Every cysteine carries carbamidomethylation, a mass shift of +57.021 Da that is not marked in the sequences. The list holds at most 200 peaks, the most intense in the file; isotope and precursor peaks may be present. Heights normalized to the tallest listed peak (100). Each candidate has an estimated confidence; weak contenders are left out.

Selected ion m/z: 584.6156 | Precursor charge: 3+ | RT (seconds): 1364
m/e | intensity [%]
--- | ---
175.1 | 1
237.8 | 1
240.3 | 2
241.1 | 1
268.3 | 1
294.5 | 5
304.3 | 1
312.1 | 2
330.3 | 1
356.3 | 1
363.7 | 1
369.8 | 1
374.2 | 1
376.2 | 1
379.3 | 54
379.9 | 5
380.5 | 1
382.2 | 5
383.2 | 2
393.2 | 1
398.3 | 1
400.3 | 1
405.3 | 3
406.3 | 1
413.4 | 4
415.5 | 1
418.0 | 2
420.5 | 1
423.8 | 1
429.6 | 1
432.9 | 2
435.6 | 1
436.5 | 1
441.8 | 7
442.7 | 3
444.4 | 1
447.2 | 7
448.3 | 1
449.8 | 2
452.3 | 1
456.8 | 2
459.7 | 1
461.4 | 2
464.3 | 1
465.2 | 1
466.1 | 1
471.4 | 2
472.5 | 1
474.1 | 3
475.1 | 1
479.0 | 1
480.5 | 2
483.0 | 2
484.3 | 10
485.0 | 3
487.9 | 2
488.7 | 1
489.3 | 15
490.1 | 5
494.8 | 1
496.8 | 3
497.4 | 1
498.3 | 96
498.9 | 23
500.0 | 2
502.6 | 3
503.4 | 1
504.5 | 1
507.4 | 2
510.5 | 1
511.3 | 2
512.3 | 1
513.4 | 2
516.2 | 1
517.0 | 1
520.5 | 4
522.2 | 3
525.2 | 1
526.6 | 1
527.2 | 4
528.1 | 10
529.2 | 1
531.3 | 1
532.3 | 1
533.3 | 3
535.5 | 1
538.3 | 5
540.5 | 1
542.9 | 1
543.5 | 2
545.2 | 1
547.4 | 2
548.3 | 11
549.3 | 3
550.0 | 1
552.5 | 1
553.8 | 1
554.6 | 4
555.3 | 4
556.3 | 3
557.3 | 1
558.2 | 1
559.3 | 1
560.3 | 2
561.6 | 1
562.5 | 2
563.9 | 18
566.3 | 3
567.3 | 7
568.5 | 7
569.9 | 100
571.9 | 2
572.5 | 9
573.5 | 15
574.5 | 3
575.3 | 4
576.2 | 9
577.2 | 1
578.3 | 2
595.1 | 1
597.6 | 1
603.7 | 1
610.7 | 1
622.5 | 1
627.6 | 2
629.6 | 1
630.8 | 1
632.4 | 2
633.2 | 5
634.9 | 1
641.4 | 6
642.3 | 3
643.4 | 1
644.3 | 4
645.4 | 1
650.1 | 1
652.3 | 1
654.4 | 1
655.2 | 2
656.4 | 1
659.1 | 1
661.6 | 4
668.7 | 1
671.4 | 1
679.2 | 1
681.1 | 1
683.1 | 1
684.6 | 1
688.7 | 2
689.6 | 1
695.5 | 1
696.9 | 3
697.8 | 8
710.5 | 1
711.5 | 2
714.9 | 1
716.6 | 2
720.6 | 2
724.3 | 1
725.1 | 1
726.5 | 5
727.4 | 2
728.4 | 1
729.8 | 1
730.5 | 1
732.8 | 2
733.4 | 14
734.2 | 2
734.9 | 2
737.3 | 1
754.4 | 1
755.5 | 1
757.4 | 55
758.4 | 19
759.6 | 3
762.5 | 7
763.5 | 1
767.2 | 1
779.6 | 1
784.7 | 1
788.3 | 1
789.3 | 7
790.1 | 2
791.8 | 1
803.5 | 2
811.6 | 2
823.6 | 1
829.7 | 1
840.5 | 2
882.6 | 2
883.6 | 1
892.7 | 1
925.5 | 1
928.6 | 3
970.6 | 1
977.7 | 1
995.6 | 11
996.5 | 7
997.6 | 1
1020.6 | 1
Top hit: GARGEP[Oxidation]GPSGLP[Oxidation]GP[Oxidation]P[Oxidation]GER
Confidence in the match: 0.70
Neutral mass: 1750.825 Da
Peaks accounted for: 379.3 y7++, 413.4 b9++, 441.8 b10++, 471.4 b5, 489.3 b11-H2O++, 498.3 b11++, 576.2 y12-H2O++ or y12-NH3++, 644.3 y6, 645.4 y6 M+1, 757.4 y7, 758.4 y7 M+1, 995.6 b11, 996.5 b11 M+1

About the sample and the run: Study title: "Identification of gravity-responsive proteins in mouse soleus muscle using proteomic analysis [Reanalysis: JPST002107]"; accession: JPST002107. The sample was sourced from Mus musculus. Proteolysis: trypsin. The instrument used was LTQ Orbitrap Elite. Fragment masses are of low resolution, good to about 0.5 m/z.